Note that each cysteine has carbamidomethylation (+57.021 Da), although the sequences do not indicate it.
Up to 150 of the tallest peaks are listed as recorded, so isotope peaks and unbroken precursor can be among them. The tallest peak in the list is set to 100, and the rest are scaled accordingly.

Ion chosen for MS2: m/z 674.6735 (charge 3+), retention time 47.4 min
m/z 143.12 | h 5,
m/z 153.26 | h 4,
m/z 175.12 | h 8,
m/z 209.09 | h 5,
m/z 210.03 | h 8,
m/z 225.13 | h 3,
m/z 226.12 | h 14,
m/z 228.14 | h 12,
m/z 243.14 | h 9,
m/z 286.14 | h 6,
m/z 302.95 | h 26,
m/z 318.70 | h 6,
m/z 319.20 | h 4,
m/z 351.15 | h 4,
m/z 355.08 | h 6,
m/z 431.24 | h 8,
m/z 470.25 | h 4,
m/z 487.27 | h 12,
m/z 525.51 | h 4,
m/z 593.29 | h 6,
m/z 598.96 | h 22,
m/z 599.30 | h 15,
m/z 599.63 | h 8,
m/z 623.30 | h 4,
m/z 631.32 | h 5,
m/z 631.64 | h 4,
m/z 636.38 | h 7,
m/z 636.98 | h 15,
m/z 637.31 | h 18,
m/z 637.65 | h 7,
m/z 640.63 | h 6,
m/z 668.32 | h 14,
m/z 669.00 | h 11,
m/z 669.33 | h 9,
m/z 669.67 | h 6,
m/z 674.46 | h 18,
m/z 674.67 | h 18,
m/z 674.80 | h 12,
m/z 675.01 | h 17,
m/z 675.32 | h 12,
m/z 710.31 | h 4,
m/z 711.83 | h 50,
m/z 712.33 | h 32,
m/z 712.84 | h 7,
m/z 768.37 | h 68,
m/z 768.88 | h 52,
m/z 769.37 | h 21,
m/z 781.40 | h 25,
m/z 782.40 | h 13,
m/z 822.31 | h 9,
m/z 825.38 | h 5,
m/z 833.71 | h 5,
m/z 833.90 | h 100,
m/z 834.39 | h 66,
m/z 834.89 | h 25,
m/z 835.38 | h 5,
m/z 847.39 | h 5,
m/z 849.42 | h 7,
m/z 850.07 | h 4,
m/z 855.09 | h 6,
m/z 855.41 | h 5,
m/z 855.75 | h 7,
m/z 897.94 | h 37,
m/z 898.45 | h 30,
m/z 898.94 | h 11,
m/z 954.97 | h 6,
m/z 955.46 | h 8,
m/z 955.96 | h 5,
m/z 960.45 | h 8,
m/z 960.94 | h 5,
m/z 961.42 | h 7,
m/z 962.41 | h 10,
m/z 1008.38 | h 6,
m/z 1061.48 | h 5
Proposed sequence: INKMLSCAGADRLQTGMR [0.90]
Modified residues: only the fixed ones
Molecular formula: C81H144N28O26S3
Calculated mass: 2020.9969 Da
Error: +0.9 ppm
Explained intensity: 66%
Cleavages seen: 8 of 17
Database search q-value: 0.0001
Observed mass: 2020.999 Da
Order not fixed by the main ion series: C7-D11, R12-M17
Annotated peaks:
m/z 175.12: y1+
m/z 228.14: b2+
m/z 243.14: internal NK
m/z 431.24: y7++
m/z 487.27: b4+
m/z 598.96: y16+++
m/z 599.30: y16+++ iso1
m/z 599.63: y16+++ iso2
m/z 636.98: y17+++
m/z 668.32: y12++
m/z 669.00: precursor-NH3+++
m/z 669.33: precursor-NH3+++ iso1
m/z 669.67: precursor-NH3+++ iso2
m/z 674.67: precursor+++
m/z 675.01: precursor+++ iso1
m/z 711.83: y13++
m/z 712.33: y13++ iso1
m/z 712.84: y13++ iso2
m/z 768.37: y14++
m/z 768.88: y14++ iso1
m/z 825.38: y15-NH3++
m/z 833.90: y15++
m/z 834.39: y15++ iso1
m/z 834.89: y15++ iso2
m/z 897.94: y16++
m/z 898.45: y16++ iso1
m/z 898.94: y16++ iso2
m/z 954.97: y17++
m/z 955.46: y17++ iso1
m/z 955.96: y17++ iso2

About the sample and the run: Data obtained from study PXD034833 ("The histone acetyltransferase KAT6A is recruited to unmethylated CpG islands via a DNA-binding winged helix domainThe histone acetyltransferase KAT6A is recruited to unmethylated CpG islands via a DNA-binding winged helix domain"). Source species: Homo sapiens. Conditions of this sample: strain: HEK293; material: cells; extract: FLAG immunoprecipitation. Proteolytic enzyme: trypsin. For these measurements the instrument was Q Exactive HF and fragmentation was done by HCD.